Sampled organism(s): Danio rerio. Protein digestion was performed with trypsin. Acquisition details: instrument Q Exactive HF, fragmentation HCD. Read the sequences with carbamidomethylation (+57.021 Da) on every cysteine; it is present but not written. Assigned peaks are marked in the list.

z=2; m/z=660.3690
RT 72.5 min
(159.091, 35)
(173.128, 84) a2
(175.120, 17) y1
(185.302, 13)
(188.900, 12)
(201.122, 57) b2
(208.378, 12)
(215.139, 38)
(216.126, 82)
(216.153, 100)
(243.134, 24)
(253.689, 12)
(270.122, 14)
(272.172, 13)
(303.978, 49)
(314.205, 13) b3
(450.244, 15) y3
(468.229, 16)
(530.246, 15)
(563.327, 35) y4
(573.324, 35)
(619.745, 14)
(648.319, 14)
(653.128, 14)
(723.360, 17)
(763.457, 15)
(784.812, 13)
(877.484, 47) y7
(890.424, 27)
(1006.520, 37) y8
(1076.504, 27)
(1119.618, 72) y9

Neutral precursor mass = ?
It is 1318.723 Da, since (m/z − 1.00728) × 2 gives that value.

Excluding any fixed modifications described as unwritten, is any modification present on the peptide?
Negative.

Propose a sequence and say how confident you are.
TVLENTVLFQR
Confidence: 99%

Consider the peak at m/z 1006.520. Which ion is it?
Peak m/z 1006.520 -> y8: the last 8 residues (ENTVLFQR), charge 1+.

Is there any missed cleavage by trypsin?
Zero missed sites.

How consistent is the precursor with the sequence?
Calculated m/z: 660.3695; error: -0.8 ppm.

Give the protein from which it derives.
Protein crumbs homolog 1 isoform X1 (crb1, A0AB32TEP1), residues 527 to 537.